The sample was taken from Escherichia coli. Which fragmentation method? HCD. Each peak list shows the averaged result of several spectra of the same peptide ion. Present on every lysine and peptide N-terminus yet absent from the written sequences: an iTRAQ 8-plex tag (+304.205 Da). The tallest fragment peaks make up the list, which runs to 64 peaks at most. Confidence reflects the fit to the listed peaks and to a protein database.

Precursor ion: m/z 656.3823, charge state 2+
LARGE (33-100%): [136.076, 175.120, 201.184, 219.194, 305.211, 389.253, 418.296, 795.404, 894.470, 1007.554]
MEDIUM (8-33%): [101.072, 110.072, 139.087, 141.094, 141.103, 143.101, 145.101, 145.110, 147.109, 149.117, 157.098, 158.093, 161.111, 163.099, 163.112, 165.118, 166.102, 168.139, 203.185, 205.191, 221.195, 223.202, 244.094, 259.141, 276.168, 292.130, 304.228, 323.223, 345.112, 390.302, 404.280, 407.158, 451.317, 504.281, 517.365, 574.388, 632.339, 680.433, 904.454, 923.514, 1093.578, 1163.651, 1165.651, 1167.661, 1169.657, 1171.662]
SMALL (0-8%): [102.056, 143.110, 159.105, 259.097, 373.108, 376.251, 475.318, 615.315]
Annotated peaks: 175.120 [y1 +R], 276.168 [y2 +T], 389.253 [y3 +L], 504.281 [y4 +D], 632.339 [y5 +Q], 795.404 [y6 +Y], 894.470 [y7 +V], 418.296 [b1 +I], 517.365 [b2 +V], 680.433 [b3 +Y], 923.514 [b5 +QD], 158.093 [y1-NH3], 259.141 [y2-NH3], 615.315 [y5-NH3], 390.302 [a1], 407.158 [YQD internal], 101.072 [imm. Q], 136.076 [imm. Y], 305.211 [cleaved tag]
Ranking:
  IVYQDLTR: firm
Modified residues: only the fixed ones | Calculated mass: 1310.7501 Da | Bond coverage: 7 of 7 | From protein: 2,3-bisphosphoglycerate-independent phosphoglycerate mutase (gpmI, P37689) | Residues: 76-83 | Organism: Escherichia coli